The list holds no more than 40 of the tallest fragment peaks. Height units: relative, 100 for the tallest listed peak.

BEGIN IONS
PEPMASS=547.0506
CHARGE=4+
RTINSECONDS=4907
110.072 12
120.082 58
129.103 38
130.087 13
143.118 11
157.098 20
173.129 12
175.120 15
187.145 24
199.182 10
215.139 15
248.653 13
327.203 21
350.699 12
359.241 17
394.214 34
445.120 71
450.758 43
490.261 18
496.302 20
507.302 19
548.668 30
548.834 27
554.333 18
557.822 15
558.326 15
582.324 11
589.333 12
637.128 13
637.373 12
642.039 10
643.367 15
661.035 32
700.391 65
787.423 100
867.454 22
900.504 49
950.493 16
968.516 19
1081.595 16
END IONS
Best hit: [Carbamidomethyl]-VGLSGMAIADVTLLSGFHALR (0.70) or other (0.30)
Fragment assignments: 787.423 (y7), 700.391 (y6), 120.082 (Imm-F), 900.504 (y8), 450.758 (y8++), 129.103 (a1), 394.214 (y7++), 187.145 (TL-CO internal), 327.203 (b3), 496.302 (y4), 157.098 (b1), 507.302 (y9++), 359.241 (y3), 558.326 (y10++ M+1), 215.139 (TL internal), 557.822 (y10++), 175.120 (y1), 643.367 (y5), 248.653 (y4++), 110.072 (Imm-H), 350.699 (y6++)

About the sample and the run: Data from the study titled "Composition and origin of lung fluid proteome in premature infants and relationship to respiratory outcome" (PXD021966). Species of origin: Homo sapiens. Experimental condition: material: blood plasma; clinical group: intubated premature infant with lung injury. The peptides come from proteins digested with trypsin. Instrument: Q Exactive; fragmentation: HCD.